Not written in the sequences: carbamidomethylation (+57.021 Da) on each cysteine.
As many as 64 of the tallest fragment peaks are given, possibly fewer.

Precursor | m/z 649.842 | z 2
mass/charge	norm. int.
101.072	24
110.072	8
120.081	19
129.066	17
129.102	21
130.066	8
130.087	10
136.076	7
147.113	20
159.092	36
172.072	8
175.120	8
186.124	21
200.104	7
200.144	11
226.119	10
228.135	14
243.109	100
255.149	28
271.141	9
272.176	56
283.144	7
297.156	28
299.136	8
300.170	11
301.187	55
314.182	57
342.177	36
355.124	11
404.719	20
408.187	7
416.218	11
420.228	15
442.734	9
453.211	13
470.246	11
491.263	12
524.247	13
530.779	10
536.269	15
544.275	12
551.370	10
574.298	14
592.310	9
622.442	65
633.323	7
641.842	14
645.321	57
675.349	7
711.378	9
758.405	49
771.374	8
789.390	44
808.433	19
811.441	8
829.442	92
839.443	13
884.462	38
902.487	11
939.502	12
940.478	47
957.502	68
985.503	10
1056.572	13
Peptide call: AGNVQAITQDGPK
How sure: very strong
PTMs: none
Elemental formula: C54H91N17O20
Calculated mass: 1297.6626 Da
Explained intensity: 53%
Bonds covered: 10 of 12
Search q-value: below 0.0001
Stretches of unproven order: A1-G2, G11-P12
Peak assignments:
147.113 y1 +K
301.187 y3 +GP
416.218 y4 +D
544.275 y5 +Q
645.321 y6 +T
758.405 y7 +I
829.442 y8 +A
957.502 y9 +Q
1056.572 y10 +V
129.066 b2 +AG
243.109 b3 +N
342.177 b4 +V
129.102 y1-H2O
130.087 y1-NH3
940.478 y9-NH3
470.246 y9-H2O++
453.211 b5-NH3
524.247 b6-NH3
101.072 a2
314.182 a4
172.072 GN internal
200.104 QA internal
228.135 VQ internal
271.141 GNV internal

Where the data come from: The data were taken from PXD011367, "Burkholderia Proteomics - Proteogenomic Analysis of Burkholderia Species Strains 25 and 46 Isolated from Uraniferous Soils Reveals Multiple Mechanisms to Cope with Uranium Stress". The sample was taken from Burkholderia sp. H5.7(2011). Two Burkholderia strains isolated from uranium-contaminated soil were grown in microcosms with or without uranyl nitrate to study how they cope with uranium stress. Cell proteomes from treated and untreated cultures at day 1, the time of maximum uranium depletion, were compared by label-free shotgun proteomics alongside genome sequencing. Sample details: strain: SRS-46; genome: SAMN08567954; material: cells; treatment: untreated (no uranium); dose: 0 µM uranium; time: 1 day; medium: 4 M medium with 0.04% yeast extract. Peptides were produced with trypsin as the protease. The mass spectrometer was Q Exactive.